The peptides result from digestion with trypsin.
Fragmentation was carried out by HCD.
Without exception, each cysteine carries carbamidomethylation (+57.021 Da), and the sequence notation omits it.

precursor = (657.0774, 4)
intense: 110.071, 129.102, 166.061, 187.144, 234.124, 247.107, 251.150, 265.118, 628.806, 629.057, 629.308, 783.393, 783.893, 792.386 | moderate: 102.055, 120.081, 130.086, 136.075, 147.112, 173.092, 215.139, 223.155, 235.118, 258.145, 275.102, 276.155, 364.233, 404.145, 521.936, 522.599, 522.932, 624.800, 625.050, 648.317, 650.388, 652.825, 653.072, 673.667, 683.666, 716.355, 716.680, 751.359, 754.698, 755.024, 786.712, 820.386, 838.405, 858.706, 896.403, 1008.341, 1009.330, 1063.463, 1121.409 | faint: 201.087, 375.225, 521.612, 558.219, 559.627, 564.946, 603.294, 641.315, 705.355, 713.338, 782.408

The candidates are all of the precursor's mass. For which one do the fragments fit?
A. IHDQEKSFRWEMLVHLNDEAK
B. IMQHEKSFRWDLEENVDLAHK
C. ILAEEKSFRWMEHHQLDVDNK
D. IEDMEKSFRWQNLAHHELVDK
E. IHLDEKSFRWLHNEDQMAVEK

E, which is IHLDEKSFRWLHNEDQMAVEK.

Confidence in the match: 99%
Matched peaks:
629.057 → y20^4 M+1
792.386 → y19^3
251.150 → b2
629.308 → y20^4 M+2
628.806 → y20^4
129.102 → y1-H2O
110.071 → immonium H
147.112 → y1
102.055 → immonium E
652.825 → prec-NH3^4
716.355 → y17^3
653.072 → prec-NH3^4 M+1
683.666 → b16^3
223.155 → a2
130.086 → y1-NH3
258.145 → y2-H2O
120.081 → immonium F
754.698 → y18^3
820.386 → y7
276.155 → y2
1063.463 → y9
364.233 → b3
559.627 → b13^3
375.225 → y3
705.355 → y6
521.612 → b12^3